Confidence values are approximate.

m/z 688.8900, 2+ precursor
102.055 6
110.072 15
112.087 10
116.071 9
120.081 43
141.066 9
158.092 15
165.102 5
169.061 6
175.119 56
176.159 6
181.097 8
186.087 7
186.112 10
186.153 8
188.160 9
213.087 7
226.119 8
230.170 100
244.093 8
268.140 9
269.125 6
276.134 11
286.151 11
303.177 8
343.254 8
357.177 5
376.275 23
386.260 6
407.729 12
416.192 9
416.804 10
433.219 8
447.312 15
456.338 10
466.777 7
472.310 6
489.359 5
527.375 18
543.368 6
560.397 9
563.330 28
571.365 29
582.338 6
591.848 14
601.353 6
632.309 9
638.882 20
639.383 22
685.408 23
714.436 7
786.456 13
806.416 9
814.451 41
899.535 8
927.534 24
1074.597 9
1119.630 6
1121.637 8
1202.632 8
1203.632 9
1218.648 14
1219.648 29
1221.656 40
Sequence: [TMT6plex]-LK[Succinyl]NELFQR
Est. probability: 0.90
Modifications: a TMT 6/10/11-plex tag on the N-terminus and succinylation on K2
Chemical formula: C59[13C]4H102N15[15N]O18
Monoisotopic mass: 1375.7663 Da
Mass error: -0.6 ppm
Intensity explained: 51%
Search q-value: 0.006
Precursor neutral mass: 1375.765 Da
Annotated peaks: 175.119 is y1+, 303.177 is y2+, 563.330 is y4+, 806.416 is y6+, 343.254 is b1+, 571.365 is b2+, 685.408 is b3+, 814.451 is b4+, 407.729 is b4++, 927.534 is b5+, 1074.597 is b6+, 158.092 is y1-NH3+, 286.151 is y2-NH3+, 433.219 is y3-NH3+, 543.368 is a2+, 786.456 is a4+, 899.535 is a5+, 357.177 is int. NEL, 102.055 is immonium E, 112.087 is immonium R-NH3, 120.081 is immonium F, 230.170 is tag ion

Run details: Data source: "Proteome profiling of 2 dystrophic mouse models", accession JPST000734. The analysed material came from Mus musculus. Conditions of this sample: strain: C57BL/6 background; material: tibialis anterior muscle; health: mixed: healthy and Duchenne muscular dystrophy models; multiplexed genotypes: wild type, mdx, mdx52 (3 mice each); fraction: IEF fraction 51. Protease: trypsin. Data were collected with HCD fragmentation on Q Exactive.